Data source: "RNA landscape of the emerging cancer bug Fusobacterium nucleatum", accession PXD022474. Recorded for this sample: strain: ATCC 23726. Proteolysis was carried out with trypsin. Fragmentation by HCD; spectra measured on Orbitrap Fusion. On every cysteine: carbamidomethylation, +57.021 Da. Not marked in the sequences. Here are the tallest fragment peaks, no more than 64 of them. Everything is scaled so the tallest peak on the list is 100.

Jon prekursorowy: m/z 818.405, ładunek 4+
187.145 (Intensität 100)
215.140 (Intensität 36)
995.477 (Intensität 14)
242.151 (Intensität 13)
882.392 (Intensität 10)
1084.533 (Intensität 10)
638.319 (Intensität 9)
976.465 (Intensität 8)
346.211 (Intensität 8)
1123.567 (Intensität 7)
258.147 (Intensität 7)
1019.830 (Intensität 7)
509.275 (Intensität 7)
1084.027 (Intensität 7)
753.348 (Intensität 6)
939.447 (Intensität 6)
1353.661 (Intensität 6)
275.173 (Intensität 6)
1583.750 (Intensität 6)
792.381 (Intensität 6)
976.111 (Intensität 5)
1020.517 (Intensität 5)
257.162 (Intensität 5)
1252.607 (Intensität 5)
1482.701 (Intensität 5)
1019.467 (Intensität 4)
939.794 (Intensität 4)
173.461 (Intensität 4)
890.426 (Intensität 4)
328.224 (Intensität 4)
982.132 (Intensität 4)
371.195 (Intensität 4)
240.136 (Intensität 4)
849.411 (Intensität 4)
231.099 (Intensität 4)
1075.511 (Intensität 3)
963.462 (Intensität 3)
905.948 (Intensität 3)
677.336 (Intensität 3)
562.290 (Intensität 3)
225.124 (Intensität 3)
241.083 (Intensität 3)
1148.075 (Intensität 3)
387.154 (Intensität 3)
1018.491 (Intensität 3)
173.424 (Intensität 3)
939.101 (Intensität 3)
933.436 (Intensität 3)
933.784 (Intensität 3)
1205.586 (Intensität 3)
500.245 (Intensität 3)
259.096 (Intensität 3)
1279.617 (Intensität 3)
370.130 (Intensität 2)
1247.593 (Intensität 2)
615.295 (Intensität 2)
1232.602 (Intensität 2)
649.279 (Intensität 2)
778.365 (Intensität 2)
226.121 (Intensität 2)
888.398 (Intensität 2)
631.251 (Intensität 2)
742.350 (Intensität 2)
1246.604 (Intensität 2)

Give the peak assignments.
275.173: y2, 346.211: y3, 509.275: y4, 638.319: y5, 753.348: y6, 882.392: y7, 995.477: y8, 1123.567: y9, 562.290: y9²⁺, 1252.607: y10, 1353.661: y11, 677.336: y11²⁺, 1482.701: y12, 1583.750: y13, 792.381: y13²⁺, 905.948: y15²⁺, 963.462: y16²⁺, 1084.027: y19²⁺, 1148.075: y20²⁺, 1205.586: y21²⁺, 939.101: y24³⁺, 215.140: b2, 328.224: b3, 976.465: b8, 257.162: y2-H2O, 258.147: y2-NH3, 1075.511: y19-NH3²⁺, 187.145: a2, 231.099: internal TE, 241.083: internal EE-H2O, 242.151: internal IQ, 259.096: internal EE, 371.195: internal IQE, 387.154: internal QEE, 1084.533: y19²⁺ isotope

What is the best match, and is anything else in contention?
TIIQEEFDKGALDNLTETEKLEDEYAQK, probability 99%

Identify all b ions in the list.
b2, b3 and b8.

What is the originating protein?
Bacterial extracellular solute-binding protein, family 7 (HMPREF0397_0438, D5RB53), residues 267 to 294.